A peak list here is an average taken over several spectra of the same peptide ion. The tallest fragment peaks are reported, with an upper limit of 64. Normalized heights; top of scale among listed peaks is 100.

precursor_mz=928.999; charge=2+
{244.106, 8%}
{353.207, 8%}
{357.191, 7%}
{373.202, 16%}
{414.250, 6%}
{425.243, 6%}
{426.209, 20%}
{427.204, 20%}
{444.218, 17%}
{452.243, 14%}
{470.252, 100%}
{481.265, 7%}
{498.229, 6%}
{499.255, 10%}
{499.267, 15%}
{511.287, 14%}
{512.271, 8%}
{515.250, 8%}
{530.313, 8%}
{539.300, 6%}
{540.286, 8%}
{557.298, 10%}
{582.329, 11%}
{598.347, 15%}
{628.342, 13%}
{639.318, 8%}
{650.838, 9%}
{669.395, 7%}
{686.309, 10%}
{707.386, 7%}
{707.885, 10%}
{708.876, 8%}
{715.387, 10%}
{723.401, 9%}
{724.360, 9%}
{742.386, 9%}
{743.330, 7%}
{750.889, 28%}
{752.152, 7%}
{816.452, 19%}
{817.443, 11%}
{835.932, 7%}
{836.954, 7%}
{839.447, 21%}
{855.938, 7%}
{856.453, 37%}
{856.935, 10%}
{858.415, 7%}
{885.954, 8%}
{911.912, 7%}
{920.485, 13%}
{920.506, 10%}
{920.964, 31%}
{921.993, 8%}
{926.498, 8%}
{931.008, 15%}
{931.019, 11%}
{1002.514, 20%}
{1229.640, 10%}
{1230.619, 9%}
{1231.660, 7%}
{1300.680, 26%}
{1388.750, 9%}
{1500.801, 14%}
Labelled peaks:
y(4)+	470.252
y(14)++	750.889
y(12)+	1300.680
y(9)+	1002.514
b(4)-H2O+	426.209
y(7)+	816.452
b(4)+	444.218
y(3)+	373.202
y(5)+	598.347
y(4)-H2O+	452.243
y(14)+	1500.801
prec-NH3++	920.485
b(6)+	628.342
y(7)+ isotope	817.443
b(5)+	557.298
y(13)++ isotope	707.885
y(11)+	1229.640
b(7)-H2O+	724.360
y(12)++	650.838
b(7)+	742.386
b(2)+	244.106
b(9)+	926.498
y(6)+	669.395
y(13)++	707.386
y(16)++	835.932
b(16)++	855.938
b(3)+	357.191
b(5)-H2O+	539.300
Candidate peptides:
1) WGISIANIADFAKPPEK (confident, 99%)
Modified residues: none
Matched intensity: 53%
Stretches of unproven order: P15-E16

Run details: Material from Zea mays was analysed. Fragmentation was carried out by CID.